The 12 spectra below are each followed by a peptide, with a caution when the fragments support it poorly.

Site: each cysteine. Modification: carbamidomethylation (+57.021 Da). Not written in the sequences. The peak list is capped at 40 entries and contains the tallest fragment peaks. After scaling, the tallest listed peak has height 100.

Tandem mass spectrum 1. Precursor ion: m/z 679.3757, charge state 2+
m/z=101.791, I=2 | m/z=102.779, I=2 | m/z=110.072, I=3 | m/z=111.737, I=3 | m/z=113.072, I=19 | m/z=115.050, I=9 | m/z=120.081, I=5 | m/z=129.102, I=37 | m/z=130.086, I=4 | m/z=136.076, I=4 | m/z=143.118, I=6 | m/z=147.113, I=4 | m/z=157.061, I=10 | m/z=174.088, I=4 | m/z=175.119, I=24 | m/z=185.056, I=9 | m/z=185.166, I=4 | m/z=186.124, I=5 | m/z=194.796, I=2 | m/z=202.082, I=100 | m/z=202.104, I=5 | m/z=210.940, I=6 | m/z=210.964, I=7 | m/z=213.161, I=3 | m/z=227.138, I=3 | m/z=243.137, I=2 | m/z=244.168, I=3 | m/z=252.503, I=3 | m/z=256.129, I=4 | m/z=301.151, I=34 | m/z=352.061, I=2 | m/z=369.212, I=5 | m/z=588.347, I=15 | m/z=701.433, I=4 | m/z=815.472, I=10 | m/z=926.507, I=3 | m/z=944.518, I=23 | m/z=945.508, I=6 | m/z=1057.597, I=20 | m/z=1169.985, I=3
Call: SNVIENLGKLDR 99%
Molecular formula: C57H100N18O20
Intensity explained: 62%
Cleavages seen: 7 of 11
Stretches of unproven order: S1-N2, G8-D11
Matched peaks:
mz,ion
202.082,b2
301.151,b3
175.119,y1
944.518,y8
1057.597,y9
588.347,y5
815.472,y7
185.056,b2-NH3
186.124,internal GK
701.433,y6
185.166,internal VI-CO
174.088,a2
213.161,internal VI
926.507,y8-H2O

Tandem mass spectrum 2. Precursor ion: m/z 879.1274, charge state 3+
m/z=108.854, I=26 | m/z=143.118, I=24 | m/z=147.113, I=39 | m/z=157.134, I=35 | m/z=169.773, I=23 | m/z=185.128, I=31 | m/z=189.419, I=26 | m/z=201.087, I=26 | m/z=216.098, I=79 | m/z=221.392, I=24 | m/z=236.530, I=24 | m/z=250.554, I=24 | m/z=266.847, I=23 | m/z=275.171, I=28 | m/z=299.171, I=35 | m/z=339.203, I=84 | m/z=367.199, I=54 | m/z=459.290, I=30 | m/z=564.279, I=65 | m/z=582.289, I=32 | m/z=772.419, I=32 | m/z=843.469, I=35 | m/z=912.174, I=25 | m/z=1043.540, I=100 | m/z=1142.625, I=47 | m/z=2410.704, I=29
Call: [Gln->pyro-Glu]-QAAINTAQGEASAILAVAEANAQAIQK 90%
Molecular formula: C112H187N33O40
Intensity explained: 75%
Cleavages seen: 9 of 26
Stretches of unproven order: Q1-I4, N5-T6, A7-A16, A18-E19, N21-Q23, A24-I25
Matched peaks:
mz,ion
1043.540,y10
339.203,a4
216.098,internal NT
564.279,b6-H2O
367.199,b4
1142.625,y11
147.113,y1
157.134,internal AI-CO
299.171,internal AIN
843.469,y8
772.419,y7
582.289,b6
185.128,internal AI
459.290,y4
275.171,y2
201.087,internal EA

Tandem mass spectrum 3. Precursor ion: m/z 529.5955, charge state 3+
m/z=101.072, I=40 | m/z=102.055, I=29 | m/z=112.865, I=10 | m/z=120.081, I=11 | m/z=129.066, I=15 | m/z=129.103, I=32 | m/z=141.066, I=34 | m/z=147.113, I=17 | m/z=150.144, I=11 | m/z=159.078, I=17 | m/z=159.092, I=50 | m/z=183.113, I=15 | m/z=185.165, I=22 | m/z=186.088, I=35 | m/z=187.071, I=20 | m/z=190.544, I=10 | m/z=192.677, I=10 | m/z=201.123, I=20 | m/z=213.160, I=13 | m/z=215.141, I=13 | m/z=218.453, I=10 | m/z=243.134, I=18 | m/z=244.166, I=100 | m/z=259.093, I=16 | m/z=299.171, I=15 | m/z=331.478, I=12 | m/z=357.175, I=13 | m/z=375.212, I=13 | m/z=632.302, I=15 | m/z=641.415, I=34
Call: ADLEEIGQVEQMPK 90%
Molecular formula: C67H111N17O25S
Intensity explained: 44%
Cleavages seen: 4 of 13
Stretches of unproven order: A1-D2, L3-V9, E10-M12
Matched peaks:
mz,ion
244.166,y2
101.072,imm. Q
129.103,y1-H2O
102.055,imm. E
187.071,b2
159.078,a2
147.113,y1
632.302,y5
299.171,internal IGQ
357.175,internal QVE

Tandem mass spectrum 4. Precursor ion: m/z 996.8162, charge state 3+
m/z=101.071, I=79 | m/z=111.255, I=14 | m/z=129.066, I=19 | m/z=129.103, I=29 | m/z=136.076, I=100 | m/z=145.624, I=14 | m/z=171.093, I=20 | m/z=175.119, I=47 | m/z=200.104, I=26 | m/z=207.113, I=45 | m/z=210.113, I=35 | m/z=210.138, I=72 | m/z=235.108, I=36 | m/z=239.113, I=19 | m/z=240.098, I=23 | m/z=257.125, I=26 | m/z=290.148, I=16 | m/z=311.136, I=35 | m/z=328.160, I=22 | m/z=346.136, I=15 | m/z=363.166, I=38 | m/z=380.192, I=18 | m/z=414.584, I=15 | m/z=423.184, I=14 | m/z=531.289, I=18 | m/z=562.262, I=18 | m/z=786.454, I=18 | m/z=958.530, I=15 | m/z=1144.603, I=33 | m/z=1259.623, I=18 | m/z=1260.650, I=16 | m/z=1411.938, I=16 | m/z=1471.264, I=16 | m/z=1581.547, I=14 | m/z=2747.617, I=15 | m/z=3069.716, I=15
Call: YAQQAQIDTAYANYKDGETAAALAAVDR 90%
Molecular formula: C129H198N36O46
Intensity explained: 58%
Cleavages seen: 10 of 27
Stretches of unproven order: Y1-A2, Q4-A5, Q6-K15, G17-E18, T19-A20, A21-L23, A24-V26
Matched peaks:
mz,ion
136.076,imm. Y
101.071,imm. Q
175.119,y1
207.113,a2
363.166,b3
235.108,b2
1144.603,y12
257.125,internal QQ
200.104,internal AQ
328.160,internal AQQ
1259.623,y13
786.454,y8
531.289,y5
562.262,b5
290.148,y2
346.136,b3-NH3
958.530,y10

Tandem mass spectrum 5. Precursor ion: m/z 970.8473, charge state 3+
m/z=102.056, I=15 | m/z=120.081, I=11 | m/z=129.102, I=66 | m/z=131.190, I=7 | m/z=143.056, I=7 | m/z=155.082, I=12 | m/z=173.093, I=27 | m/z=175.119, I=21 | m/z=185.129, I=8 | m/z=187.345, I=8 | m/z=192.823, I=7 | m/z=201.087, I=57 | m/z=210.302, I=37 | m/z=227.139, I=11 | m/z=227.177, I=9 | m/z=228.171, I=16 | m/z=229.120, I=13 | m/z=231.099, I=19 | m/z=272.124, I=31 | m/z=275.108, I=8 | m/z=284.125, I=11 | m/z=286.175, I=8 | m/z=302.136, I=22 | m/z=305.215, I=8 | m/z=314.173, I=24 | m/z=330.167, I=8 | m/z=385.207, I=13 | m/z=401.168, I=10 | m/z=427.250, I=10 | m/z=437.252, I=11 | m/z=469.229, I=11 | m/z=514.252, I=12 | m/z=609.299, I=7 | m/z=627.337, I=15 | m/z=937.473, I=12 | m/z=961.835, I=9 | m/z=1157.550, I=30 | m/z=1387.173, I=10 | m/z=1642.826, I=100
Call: AEAELLLATEVKPGFAIGYTNLGDVYR 90%
Molecular formula: C133H208N32O41
Intensity explained: 73%
Cleavages seen: 11 of 26
Stretches of unproven order: A1-E2, L7-K12, P13-I17, G18-Y19, T20-L22, G23-D24, V25-Y26
Matched peaks:
mz,ion
1642.826,y15
201.087,b2
272.124,b3
1157.550,y10
173.093,a2
314.173,internal AEL
302.136,internal ATE
175.119,y1
231.099,internal TE
228.171,internal VK
627.337,b6
102.056,imm. E
229.120,internal EV
385.207,internal LGDV
937.473,y8
155.082,internal PG
514.252,b5
437.252,y3
284.125,internal ATE-H2O
120.081,imm. F
401.168,b4
227.177,internal LL
330.167,internal TEV
185.129,internal LA
286.175,internal LAT
609.299,y5

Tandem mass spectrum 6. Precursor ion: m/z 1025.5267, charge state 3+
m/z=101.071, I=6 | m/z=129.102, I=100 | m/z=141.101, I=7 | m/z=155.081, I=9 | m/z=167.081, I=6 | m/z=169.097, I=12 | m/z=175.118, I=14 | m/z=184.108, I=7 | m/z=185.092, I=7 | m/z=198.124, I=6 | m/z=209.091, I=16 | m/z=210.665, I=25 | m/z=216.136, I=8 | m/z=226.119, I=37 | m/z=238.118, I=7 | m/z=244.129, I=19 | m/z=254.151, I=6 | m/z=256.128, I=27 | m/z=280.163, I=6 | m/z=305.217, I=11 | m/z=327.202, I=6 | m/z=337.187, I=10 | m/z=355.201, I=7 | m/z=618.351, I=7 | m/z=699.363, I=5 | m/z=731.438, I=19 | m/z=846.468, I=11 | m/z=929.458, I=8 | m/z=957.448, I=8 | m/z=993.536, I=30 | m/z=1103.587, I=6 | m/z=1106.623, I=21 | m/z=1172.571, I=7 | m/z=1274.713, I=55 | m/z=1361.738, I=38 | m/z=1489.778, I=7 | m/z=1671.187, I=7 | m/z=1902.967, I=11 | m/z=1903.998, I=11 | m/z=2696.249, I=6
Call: DKPGTVTEESKPSTQQSPALFDLTTLQR 90%
Molecular formula: C132H216N36O48
Intensity explained: 63%
Cleavages seen: 13 of 27
Stretches of unproven order: D1-K2, P3-T7, S10-K11, P12-Q15, P18-A19, T24-Q27
Matched peaks:
mz,ion
1274.713,y11
1361.738,y12
226.119,b2-H2O
993.536,y8
256.128,internal PGT
1106.623,y9
244.129,b2
731.438,y6
175.118,y1
169.097,internal PA
846.468,y7
1902.967,y17
155.081,internal PG
216.136,a2
957.448,b9
929.458,a9
1172.571,b11
618.351,y5
185.092,internal PS
238.118,internal PGT-H2O
1489.778,y13
141.101,internal PA-CO
101.071,imm. Q
167.081,internal PS-H2O
699.363,b7

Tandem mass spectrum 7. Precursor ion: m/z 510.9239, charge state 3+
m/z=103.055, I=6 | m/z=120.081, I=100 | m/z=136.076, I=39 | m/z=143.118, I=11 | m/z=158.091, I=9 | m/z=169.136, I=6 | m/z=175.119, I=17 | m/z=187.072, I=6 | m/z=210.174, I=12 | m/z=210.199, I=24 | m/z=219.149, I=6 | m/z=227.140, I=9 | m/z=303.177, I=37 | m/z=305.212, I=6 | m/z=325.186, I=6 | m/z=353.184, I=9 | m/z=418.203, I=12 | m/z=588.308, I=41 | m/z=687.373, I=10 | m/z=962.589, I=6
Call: EGALYYFVGIDGAR 90%
Molecular formula: C71H103N17O21
Intensity explained: 75%
Cleavages seen: 6 of 13
Stretches of unproven order: E1-G2, A3-F7, G9-I10, G12-A13
Matched peaks:
mz,ion
120.081,imm. F
588.308,y6
136.076,imm. Y
303.177,y3
175.119,y1
418.203,y4
687.373,y7
158.091,y1-NH3
353.184,b4-H2O
187.072,b2

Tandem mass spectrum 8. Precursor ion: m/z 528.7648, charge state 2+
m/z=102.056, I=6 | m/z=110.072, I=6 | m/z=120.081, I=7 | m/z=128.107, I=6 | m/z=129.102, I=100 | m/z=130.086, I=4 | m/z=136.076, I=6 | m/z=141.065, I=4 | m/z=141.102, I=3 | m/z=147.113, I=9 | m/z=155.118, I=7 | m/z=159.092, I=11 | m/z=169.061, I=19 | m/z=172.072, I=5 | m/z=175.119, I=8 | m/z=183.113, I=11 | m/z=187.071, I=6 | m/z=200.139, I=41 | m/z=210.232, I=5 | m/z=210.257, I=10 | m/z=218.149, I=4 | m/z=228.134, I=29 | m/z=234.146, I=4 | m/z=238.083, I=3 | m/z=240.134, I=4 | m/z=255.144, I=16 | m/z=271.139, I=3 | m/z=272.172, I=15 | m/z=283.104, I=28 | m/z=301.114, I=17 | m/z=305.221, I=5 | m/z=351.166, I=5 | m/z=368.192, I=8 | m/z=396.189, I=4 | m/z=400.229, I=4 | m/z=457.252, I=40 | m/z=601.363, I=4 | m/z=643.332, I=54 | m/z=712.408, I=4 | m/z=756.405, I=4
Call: EGNIWGQPR 99%
Molecular formula: C46H69N15O14
Intensity explained: 57%
Cleavages seen: 7 of 8
Stretches of unproven order: E1-G2
Matched peaks:
mz,ion
643.332,y5
200.139,internal NI-CO
457.252,y4
228.134,internal NI
283.104,b3-H2O
169.061,b2-H2O
301.114,b3
255.144,y2-NH3
272.172,y2
159.092,imm. W
175.119,y1
187.071,b2
102.056,a1
172.072,internal GN
396.189,b4-H2O
400.229,y3

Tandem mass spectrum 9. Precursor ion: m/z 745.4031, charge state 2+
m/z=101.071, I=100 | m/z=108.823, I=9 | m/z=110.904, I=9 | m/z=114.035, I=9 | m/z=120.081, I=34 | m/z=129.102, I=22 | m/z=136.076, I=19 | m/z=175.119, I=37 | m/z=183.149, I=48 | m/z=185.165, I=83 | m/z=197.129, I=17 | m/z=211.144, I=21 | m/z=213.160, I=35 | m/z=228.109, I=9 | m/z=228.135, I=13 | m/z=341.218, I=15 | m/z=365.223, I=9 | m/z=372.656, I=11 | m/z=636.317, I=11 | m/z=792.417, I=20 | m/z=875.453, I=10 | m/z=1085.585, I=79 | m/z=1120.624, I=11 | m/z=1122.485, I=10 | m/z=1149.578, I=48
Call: IVQPIM[Oxidation]GVQFWR 90%
Molecular formula: C70H108N18O16S
Intensity explained: 80%
Cleavages seen: 5 of 11
Stretches of unproven order: I1-V2, P4-M6, G7-V8, Q9-W11
Matched peaks:
mz,ion
101.071,imm. Q
185.165,a2
1085.585,y9-CH4SO
1149.578,y9
183.149,internal PI-CO
175.119,y1
213.160,b2
120.081,imm. F
211.144,internal PI
792.417,y6
341.218,b3
228.135,internal VQ
636.317,y4
875.453,y7-CH4SO

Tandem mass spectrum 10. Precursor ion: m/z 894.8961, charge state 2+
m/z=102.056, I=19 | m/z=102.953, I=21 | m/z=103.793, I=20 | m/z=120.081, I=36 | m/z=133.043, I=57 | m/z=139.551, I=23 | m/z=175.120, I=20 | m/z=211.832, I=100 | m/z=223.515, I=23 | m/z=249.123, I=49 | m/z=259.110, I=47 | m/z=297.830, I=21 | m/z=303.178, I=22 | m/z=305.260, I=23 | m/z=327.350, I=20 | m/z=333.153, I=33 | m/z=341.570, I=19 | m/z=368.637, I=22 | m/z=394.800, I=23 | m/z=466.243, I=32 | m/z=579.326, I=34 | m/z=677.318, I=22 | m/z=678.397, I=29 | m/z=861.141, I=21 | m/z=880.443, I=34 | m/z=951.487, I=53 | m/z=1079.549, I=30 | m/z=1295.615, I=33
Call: EFGCSEQASDVIYGAR 99%
Molecular formula: C75H113N21O28S
Intensity explained: 56%
Cleavages seen: 9 of 15
Stretches of unproven order: E1-C4, S5-E6, S9-D10, G14-A15
Matched peaks:
mz,ion
133.043,imm. C(cam)
951.487,y9
249.123,a2
259.110,b2-H2O
120.081,imm. F
880.443,y8
579.326,y5
1295.615,y12
466.243,y4
1079.549,y10
678.397,y6
303.178,y3
175.120,y1
102.056,a1

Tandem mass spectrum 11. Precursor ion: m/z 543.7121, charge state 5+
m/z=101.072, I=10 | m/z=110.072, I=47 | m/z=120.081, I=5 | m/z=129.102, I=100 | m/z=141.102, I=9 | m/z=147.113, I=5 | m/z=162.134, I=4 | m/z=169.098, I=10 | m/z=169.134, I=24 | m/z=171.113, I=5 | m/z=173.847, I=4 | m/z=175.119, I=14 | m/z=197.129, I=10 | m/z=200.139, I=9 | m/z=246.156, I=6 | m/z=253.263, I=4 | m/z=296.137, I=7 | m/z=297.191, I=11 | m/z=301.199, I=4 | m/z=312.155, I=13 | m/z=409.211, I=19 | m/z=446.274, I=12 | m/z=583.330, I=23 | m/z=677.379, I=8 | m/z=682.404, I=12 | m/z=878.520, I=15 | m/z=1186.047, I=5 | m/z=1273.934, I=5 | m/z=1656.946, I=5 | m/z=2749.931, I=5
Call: RRPAPAAAQAAAPAKPPVDPVVHSIAR 60% or something unlisted 40%
Matched peaks:
mz,ion
110.072,imm. H
583.330,y5
409.211,internal PPVD
878.520,y8
175.119,y1
312.155,internal PVD
682.404,y6
446.274,y4
297.191,internal PAK
101.072,imm. Q
246.156,y2

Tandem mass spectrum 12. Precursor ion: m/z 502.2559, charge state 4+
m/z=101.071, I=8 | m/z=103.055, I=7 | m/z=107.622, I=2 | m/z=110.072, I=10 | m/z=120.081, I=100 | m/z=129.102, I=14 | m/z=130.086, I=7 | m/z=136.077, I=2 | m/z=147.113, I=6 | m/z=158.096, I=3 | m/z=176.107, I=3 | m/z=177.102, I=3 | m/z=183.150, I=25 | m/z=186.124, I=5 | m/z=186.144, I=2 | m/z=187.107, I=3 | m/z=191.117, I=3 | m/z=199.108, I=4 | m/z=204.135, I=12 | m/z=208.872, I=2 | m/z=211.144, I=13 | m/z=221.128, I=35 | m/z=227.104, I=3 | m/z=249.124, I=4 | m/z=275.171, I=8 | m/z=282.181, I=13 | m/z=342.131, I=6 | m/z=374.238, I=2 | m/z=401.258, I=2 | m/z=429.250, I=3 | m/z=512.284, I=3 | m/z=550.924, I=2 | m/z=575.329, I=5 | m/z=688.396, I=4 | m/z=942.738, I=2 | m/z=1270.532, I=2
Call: TFPLAFPEDYHGKEVAGK 90%
Molecular formula: C94H136N22O27
Intensity explained: 86%
Cleavages seen: 6 of 17
Stretches of unproven order: T1-F2, P3-H11, G12-E14
Matched peaks:
mz,ion
120.081,imm. F
221.128,a2
183.150,internal PL-CO
129.102,y1-H2O
211.144,internal PL
282.181,internal PLA
204.135,y2
110.072,imm. H
275.171,y3
130.086,y1-NH3
147.113,y1
342.131,internal PED
186.124,y2-H2O
249.124,b2
199.108,internal PE-CO
688.396,y7
227.104,internal PE
429.250,internal FPLA
512.284,b5-H2O
187.107,y2-NH3
136.077,imm. Y
374.238,y4

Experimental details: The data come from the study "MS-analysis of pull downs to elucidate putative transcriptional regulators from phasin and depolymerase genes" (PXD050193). Sample species: Cupriavidus necator H16. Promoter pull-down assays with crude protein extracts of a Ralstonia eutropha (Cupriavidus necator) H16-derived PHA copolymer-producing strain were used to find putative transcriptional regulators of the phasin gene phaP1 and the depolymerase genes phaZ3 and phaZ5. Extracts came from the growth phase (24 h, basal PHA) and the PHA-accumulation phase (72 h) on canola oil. The digesting enzyme was trypsin. MS used: Q Exactive HF. Fragment peaks have been charge-reduced to 1+ wherever their charge could be determined.